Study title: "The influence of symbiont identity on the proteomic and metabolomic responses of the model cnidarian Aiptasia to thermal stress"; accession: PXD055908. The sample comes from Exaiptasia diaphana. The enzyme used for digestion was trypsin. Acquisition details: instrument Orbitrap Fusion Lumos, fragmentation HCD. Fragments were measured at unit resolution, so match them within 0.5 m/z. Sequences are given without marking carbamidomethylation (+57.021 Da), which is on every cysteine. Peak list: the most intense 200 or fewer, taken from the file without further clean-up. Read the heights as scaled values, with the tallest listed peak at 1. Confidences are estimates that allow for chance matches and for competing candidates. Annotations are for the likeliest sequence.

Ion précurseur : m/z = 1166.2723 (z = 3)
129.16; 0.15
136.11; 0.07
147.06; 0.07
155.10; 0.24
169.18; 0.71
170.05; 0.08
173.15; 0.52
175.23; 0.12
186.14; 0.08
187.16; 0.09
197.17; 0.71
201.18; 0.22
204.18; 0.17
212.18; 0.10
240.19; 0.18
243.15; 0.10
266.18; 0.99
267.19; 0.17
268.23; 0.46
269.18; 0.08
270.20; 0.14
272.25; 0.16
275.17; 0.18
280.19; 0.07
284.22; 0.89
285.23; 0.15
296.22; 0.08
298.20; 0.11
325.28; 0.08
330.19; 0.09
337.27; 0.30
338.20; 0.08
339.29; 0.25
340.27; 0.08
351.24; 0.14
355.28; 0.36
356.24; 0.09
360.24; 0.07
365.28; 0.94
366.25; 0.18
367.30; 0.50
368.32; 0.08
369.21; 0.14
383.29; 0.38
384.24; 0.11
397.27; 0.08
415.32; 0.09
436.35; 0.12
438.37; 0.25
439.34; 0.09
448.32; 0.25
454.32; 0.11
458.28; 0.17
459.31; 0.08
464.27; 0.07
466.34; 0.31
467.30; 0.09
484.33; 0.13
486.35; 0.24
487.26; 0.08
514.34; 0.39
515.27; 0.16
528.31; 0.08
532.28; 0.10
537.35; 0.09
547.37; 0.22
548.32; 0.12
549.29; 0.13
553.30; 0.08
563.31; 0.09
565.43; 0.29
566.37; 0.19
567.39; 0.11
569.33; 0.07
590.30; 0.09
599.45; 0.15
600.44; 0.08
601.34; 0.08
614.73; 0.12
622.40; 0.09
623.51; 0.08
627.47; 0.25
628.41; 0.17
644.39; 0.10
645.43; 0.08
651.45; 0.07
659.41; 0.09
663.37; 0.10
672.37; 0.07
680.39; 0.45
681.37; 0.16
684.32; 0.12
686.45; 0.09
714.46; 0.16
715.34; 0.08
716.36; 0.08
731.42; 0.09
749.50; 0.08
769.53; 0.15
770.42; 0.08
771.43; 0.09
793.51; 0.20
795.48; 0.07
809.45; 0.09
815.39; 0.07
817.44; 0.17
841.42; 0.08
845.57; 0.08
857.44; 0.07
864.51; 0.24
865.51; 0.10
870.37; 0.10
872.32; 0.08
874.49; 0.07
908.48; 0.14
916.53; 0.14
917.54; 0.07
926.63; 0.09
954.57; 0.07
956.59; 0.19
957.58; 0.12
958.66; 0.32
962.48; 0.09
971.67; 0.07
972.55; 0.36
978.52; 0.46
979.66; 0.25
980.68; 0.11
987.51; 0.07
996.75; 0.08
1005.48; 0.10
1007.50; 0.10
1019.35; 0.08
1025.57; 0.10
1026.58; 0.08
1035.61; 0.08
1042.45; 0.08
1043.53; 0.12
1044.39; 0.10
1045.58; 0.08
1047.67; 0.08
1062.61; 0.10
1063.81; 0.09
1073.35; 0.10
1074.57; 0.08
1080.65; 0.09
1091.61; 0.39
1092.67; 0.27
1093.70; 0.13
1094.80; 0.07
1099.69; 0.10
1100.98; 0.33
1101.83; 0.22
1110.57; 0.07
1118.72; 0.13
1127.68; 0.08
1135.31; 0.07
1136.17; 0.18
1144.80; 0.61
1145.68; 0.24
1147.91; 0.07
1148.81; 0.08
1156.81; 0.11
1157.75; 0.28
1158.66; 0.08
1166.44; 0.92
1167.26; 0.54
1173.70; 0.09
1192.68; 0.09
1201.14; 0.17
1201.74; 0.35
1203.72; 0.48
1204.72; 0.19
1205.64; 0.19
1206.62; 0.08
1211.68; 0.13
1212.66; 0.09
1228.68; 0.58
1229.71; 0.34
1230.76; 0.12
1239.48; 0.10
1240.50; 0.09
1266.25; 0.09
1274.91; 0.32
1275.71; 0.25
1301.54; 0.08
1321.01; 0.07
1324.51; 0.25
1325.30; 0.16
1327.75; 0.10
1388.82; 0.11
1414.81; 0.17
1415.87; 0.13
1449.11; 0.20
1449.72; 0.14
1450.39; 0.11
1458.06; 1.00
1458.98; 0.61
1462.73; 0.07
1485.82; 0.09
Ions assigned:
| m/z | ion |
|---|---|
| 147.06 | y1 +K |
| 204.18 | y2 +G |
| 275.17 | y3 +A |
| 438.37 | y4 +Y |
| 566.37 | y5 +Q |
| 793.51 | y7 +IN |
| 864.51 | y8 +A |
| 978.52 | y9 +N |
| 1091.61 | y10 +L |
| 1228.68 | y11 +H |
| 1327.75 | y12 +V |
| 1414.81 | y13 +S |
| 1485.82 | y14 +A |
| 1100.98 | y21^2 |
| 1144.80 | y22^2 +S |
| 1201.14 | y23^2 +L |
| 1274.91 | y24^2 +F |
| 1458.06 | y28^2 |
| 972.55 | y28^3 |
| 201.18 | b2 +TV |
| 298.20 | b3 +P |
| 397.27 | b4 +V |
| 484.33 | b5 +S |
| 1135.31 | b23^2 |
| 1203.72 | b24^2 +H |
| 129.16 | y1-H2O |
| 186.14 | y2-H2O |
| 187.16 | y2-NH3 |
| 549.29 | y5-NH3 |
| 1211.68 | y11-NH3 |
| 280.19 | b3-H2O |
| 466.34 | b5-H2O |
| 173.15 | a2 |
| 270.20 | a3 |
| 680.39 | y6 or b7 |
| 136.11 | immonium Y |
| 439.34 | y4 13C |
| 467.30 | b5-H2O 13C |
| 865.51 | y8 13C |
| 979.66 | y9 13C |
| 1092.67 | y10 13C |
| 1212.66 | y11-NH3 13C |
| 1229.71 | y11 13C |
| 1415.87 | y13 13C |
Call: TVPVSVPGIVFLSGGQSEEQASVHLNAINQYAGK
Confidence: 99%
Modifications: none | Molecular formula: C155H246N42O50 | Calculated mass: 3495.7998 Da | Share of listed intensity explained: 29% | Cleavages seen: 22 of 33 | From protein: Fructose-bisphosphate aldolase (A0A913WT73)